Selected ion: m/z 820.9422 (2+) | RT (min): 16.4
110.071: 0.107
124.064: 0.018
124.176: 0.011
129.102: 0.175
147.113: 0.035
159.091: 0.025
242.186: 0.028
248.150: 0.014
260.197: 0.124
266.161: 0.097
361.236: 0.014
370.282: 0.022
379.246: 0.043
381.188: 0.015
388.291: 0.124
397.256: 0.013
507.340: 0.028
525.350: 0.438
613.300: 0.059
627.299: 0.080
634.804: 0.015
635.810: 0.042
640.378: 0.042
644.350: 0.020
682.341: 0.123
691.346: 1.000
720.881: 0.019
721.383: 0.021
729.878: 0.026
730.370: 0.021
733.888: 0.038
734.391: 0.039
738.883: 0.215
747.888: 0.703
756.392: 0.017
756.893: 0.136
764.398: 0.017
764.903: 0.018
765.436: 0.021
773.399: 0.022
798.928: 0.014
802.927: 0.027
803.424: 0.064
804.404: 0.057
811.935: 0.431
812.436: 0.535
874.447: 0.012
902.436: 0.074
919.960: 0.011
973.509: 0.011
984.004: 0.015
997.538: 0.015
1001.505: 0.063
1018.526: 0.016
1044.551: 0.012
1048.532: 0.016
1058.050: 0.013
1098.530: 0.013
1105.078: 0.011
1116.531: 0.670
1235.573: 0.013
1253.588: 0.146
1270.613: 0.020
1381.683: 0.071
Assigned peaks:
ion	m/z
y1 +K	147.113
y2 +L	260.197
y3 +K	388.291
y4 +H	525.350
y5 +D	640.378
y8 +EEV	997.538
y11++ +WTR	720.881
y12++ +S	764.398
b5	644.350
b6 +E	773.399
b7 +E	902.436
b8 +V	1001.505
b9 +D	1116.531
b10 +H	1253.588
b10++	627.299
b11 +K	1381.683
b11++	691.346
b12++ +L	747.888
y1-H2O	129.102
y2-H2O	242.186
y3-H2O	370.282
y4-H2O	507.340
b9-H2O	1098.530
b10-H2O	1235.573
b11-H2O++	682.341
b12-H2O++	738.883
a7	874.447
a8	973.509
precursor-H2O++	811.935
int HK	266.161
int HKL	379.246
int DHK	381.188
imm H	110.071
imm W	159.091
y11++ isotope	721.383
y12++ isotope	764.903
precursor-H2O++ isotope	812.436
Likeliest peptide: LSWTREEVDHKLK (prob. 99%)
PTMs: none
Molecular formula: C73H117N21O22
Error: +1.0 ppm
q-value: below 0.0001
Protein: Glutamate dehydrogenase (Amuc_2051, B2UP90)
Species: Akkermansia muciniphila
Residues the ladder does not order: W3-R5

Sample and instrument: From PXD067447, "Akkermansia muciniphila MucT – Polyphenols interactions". Source organism: Akkermansia muciniphila ATCC BAA-835. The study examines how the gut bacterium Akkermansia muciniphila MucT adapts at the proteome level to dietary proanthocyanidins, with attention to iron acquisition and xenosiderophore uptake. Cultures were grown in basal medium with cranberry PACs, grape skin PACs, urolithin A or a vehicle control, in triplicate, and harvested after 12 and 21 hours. Experimental condition: strain: MucT (ATCC BAA-835); material: cells; medium: basal medium; treatment: vehicle control; time: 21 h. Protease: trypsin. Mass spectrometer Orbitrap Exploris 480, fragmentation HCD.